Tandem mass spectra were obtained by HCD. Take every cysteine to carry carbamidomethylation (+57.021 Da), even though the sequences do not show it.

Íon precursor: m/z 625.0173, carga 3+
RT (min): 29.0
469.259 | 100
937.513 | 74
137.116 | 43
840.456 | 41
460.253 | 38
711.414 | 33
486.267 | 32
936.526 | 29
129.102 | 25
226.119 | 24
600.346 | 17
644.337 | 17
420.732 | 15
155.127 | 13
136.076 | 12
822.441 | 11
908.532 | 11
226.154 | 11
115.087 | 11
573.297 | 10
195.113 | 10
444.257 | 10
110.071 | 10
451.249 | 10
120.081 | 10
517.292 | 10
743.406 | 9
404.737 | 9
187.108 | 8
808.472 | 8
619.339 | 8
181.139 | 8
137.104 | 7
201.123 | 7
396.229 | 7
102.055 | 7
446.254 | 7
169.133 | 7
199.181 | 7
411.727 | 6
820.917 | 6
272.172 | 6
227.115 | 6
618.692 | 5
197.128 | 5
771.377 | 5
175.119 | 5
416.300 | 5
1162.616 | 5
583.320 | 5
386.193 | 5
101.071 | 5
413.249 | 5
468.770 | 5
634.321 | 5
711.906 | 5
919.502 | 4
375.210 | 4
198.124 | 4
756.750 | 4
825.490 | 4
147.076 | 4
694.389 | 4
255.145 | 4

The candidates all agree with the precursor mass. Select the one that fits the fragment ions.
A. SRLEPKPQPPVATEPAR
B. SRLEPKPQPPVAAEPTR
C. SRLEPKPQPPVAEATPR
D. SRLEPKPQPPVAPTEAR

C fits best. Totals of matched b and y ions: 18 for A, 18 for B, 20 for C and 18 for D.

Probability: 99%
Assigned peaks: 101.071 = immonium Q, 102.055 = immonium E, 169.133 = int PV-CO, 175.119 = y1+, 195.113 = int PP, 197.128 = int PV, 198.124 = int PQ-CO, 226.119 = int PQ, 226.154 = int PK, 227.115 = b2-NH3+, 255.145 = y2-NH3+, 272.172 = y2+, 396.229 = b7-NH3++, 404.737 = b7++, 411.727 = y8-H2O++, 420.732 = y8++, 444.257 = y4+, 460.253 = b8-NH3++, 468.770 = b8++, 469.259 = y9++, 486.267 = b4+, 517.292 = b9++, 573.297 = y5+, 583.320 = b5+, 619.339 = p-NH3+++, 644.337 = y6+, 694.389 = y13++, 711.414 = b6+, 743.406 = y7+, 808.472 = b7+, 822.441 = y8-H2O+, 840.456 = y8+, 908.532 = a8+, 919.502 = b8-NH3+, 936.526 = b8+, 937.513 = y9+, 1162.616 = y11+